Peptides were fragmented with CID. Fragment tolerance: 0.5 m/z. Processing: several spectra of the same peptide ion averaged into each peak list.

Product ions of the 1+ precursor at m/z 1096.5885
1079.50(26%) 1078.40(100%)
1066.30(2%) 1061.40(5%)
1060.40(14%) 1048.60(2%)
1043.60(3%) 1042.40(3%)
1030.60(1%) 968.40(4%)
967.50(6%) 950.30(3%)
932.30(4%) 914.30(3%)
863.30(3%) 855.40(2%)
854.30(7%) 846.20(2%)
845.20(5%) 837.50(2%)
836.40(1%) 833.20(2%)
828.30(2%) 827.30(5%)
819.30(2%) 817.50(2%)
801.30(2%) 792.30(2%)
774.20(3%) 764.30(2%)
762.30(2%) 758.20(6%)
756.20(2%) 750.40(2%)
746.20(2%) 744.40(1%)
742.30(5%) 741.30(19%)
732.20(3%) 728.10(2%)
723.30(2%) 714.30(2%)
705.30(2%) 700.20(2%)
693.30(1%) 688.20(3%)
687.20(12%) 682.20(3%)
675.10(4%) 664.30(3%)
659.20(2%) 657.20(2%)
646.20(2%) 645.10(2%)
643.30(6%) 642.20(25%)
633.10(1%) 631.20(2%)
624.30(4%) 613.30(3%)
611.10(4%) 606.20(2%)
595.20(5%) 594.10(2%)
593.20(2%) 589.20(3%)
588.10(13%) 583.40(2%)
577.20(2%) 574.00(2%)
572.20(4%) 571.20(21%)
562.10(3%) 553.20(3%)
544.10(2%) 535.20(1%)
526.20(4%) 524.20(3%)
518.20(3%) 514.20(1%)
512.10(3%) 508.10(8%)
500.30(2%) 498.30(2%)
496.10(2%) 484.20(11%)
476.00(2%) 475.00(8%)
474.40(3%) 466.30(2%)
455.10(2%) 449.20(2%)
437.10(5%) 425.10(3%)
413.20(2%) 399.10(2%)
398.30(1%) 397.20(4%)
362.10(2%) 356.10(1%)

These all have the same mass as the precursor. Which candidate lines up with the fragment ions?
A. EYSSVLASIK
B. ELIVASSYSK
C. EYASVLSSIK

Candidate B. Matched b and y ions by option: 4 for A, 14 for B and 5 for C.

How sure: 99%
What each peak is: y4 (484.20), b5-H2O (508.10), y5 (571.20), y5 isotope (572.20), y6 (642.20), y6 isotope (643.30), y7 (741.30), y7 isotope (742.30), parent-H2O (1078.40)